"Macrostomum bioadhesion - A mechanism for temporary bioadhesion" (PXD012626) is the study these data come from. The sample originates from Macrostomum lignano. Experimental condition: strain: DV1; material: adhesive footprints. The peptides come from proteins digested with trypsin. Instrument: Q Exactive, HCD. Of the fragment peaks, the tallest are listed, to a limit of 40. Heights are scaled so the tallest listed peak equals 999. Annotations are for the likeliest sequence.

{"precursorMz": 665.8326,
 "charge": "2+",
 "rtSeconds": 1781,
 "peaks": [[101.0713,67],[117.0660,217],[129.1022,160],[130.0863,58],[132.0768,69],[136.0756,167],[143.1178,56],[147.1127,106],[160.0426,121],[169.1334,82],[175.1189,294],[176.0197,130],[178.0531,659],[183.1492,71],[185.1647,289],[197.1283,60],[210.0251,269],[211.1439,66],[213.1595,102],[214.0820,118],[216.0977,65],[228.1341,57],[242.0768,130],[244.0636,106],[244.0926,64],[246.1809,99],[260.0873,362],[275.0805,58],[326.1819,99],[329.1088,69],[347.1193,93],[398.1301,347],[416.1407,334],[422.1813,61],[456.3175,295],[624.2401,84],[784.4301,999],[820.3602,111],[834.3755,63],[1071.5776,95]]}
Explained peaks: 175.12 y1 +R | 784.43 y7 | 1071.58 y10 +SSI | 260.09 b2 +[Carbamidomethyl]-SD | 347.12 b3 +S | 242.08 b2-H2O | 329.11 b3-H2O | 416.14 b4-H2O | 117.07 a1
Peptide call: [Carbamidomethyl]-SDSSIPVANIDR
Estimated confidence: very weak
Other contenders: SD[Carbamidomethyl]SSIPVANIDR - very weak
Observed mass: 1329.651 Da